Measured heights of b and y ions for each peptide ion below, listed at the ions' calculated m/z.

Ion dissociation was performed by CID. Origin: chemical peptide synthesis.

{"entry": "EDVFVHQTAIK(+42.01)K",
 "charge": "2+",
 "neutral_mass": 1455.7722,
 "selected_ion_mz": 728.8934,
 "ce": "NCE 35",
 "peak_list": {"245.077": [4, "b(2)"], "317.218": [23, "y(2)"], "344.145": [12, "b(3)"], "430.302": [8, "y(3)"], "434.256": [15, "y(7)^2+"], "483.790": [13, "y(8)^2+"], "491.214": [12, "b(4)"], "501.340": [10, "y(4)"], "557.324": [26, "y(9)^2+"], "590.282": [12, "b(5)"], "602.387": [22, "y(5)"], "606.859": [90, "y(10)^2+"], "655.841": [2, "b(11)^2+"], "664.372": [11, "y(11)^2+"], "855.400": [11, "b(7)"], "867.505": [100, "y(7)"], "956.447": [8, "b(8)"], "966.573": [30, "y(8)"], "1027.484": [11, "b(9)"], "1113.641": [16, "y(9)"], "1140.568": [27, "b(10)"], "1310.674": [17, "b(11)"]}}

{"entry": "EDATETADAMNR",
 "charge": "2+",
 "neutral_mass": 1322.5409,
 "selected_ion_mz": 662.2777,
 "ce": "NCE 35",
 "peak_list": {"289.162": [15, "y(2)"], "316.114": [4, "b(3)"], "339.155": [6, "y(6)^2+"], "417.162": [15, "b(4)"], "420.202": [25, "y(3)"], "491.239": [44, "y(4)"], "504.724": [8, "y(9)^2+"], "540.243": [8, "y(10)^2+"], "546.204": [19, "b(5)"], "597.756": [8, "y(11)^2+"], "606.266": [83, "y(5)"], "647.252": [10, "b(6)"], "677.304": [65, "y(6)"], "718.289": [10, "b(7)"], "778.351": [100, "y(7)"], "833.316": [17, "b(8)"], "904.353": [6, "b(9)"], "907.394": [46, "y(8)"], "1008.441": [29, "y(9)"], "1035.394": [4, "b(10)"], "1079.479": [10, "y(10)"], "1149.436": [4, "b(11)"]}}

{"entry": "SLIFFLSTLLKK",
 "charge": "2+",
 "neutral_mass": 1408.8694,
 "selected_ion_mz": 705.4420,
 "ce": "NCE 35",
 "peak_list": {"201.123": [3, "b(2)"], "275.208": [8, "y(2)"], "314.207": [31, "b(3)"], "388.292": [12, "y(3)"], "401.773": [4, "y(7)^2+"], "461.276": [12, "b(4)"], "475.308": [8, "y(8)^2+"], "501.376": [23, "y(4)"], "548.842": [43, "y(9)^2+"], "602.424": [21, "y(5)"], "605.384": [74, "y(10)^2+"], "608.344": [8, "b(5)"], "632.389": [18, "b(11)^2+"], "661.926": [65, "y(11)^2+"], "689.456": [72, "y(6)"], "721.428": [7, "b(6)"], "802.540": [68, "y(7)"], "808.460": [3, "b(7)"], "909.508": [4, "b(8)"], "949.608": [94, "y(8)"], "1022.592": [4, "b(9)"], "1096.677": [100, "y(9)"], "1135.676": [2, "b(10)"], "1209.760": [14, "y(10)"], "1263.771": [6, "b(11)"]}}

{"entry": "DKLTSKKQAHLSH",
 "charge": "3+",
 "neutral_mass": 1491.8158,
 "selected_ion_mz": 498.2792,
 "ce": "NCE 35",
 "peak_list": {"156.077": [23, "y(1)"], "229.634": [2, "b(4)^2+"], "243.109": [12, "y(2)"], "244.129": [13, "b(2)"], "356.193": [8, "y(3)"], "357.213": [15, "b(3)"], "401.245": [5, "b(7)^2+"], "410.725": [12, "y(7)^2+"], "458.261": [17, "b(4)"], "465.274": [10, "b(8)^2+"], "474.772": [23, "y(8)^2+"], "493.252": [2, "y(4)"], "518.288": [15, "y(9)^2+"], "545.293": [7, "b(5)"], "564.289": [13, "y(5)"], "568.812": [62, "y(10)^2+"], "569.322": [45, "b(10)^2+"], "625.354": [100, "y(11)^2+"], "625.864": [95, "b(11)^2+"], "669.380": [68, "b(12)^2+"], "673.388": [8, "b(6)"], "689.402": [2, "y(12)^2+"], "692.347": [7, "y(6)"], "801.483": [3, "b(7)"], "820.442": [5, "y(7)"]}}

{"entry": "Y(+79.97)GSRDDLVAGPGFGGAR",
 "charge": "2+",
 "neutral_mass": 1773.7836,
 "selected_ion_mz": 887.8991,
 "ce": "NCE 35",
 "peak_list": {"301.058": [2, "b(2)"], "303.178": [2, "y(3)"], "359.685": [2, "y(8)^2+"], "360.199": [8, "y(4)"], "388.090": [3, "b(3)"], "501.280": [1, "y(11)^2+"], "507.267": [7, "y(5)"], "529.221": [3, "b(9)^2+"], "544.192": [9, "b(4)"], "558.793": [3, "y(12)^2+"], "564.289": [3, "y(6)"], "616.307": [1, "y(13)^2+"], "634.769": [2, "b(12)^2+"], "659.219": [46, "b(5)"], "661.342": [39, "y(7)"], "694.357": [15, "y(14)^2+"], "708.303": [1, "b(13)^2+"], "718.363": [77, "y(8)"], "736.814": [2, "b(14)^2+"], "737.873": [10, "y(15)^2+"], "765.325": [1, "b(15)^2+"], "766.384": [9, "y(16)^2+"], "774.245": [100, "b(6)"], "789.400": [96, "y(9)"], "800.843": [5, "b(16)^2+"], "986.398": [58, "b(8)"], "1001.553": [92, "y(11)"], "1057.435": [57, "b(9)"], "1114.456": [25, "b(10)"], "1116.580": [61, "y(12)"], "1211.509": [2, "b(11)"], "1231.607": [15, "y(13)"], "1268.531": [5, "b(12)"], "1387.708": [2, "y(14)"], "1415.599": [9, "b(13)"], "1472.621": [4, "b(14)"], "1529.642": [3, "b(15)"], "1600.679": [7, "b(16)"]}}

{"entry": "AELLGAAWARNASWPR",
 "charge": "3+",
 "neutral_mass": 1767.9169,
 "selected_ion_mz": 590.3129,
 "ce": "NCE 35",
 "peak_list": {"201.087": [9, "b(2)"], "314.171": [14, "b(3)"], "427.255": [10, "b(4)"], "443.736": [2, "y(7)^2+"], "458.251": [2, "y(3)"], "479.254": [5, "y(8)^2+"], "484.277": [2, "b(5)"], "520.288": [7, "b(10)^2+"], "545.283": [6, "y(4)"], "555.314": [4, "b(6)"], "572.294": [14, "y(9)^2+"], "577.309": [2, "b(11)^2+"], "607.812": [11, "y(10)^2+"], "612.828": [4, "b(12)^2+"], "616.320": [1, "y(5)"], "626.351": [2, "b(7)"], "643.331": [10, "y(11)^2+"], "656.344": [3, "b(13)^2+"], "671.842": [100, "y(12)^2+"], "728.384": [54, "y(13)^2+"], "730.363": [5, "y(6)"], "784.926": [87, "y(14)^2+"], "812.430": [2, "b(8)"]}}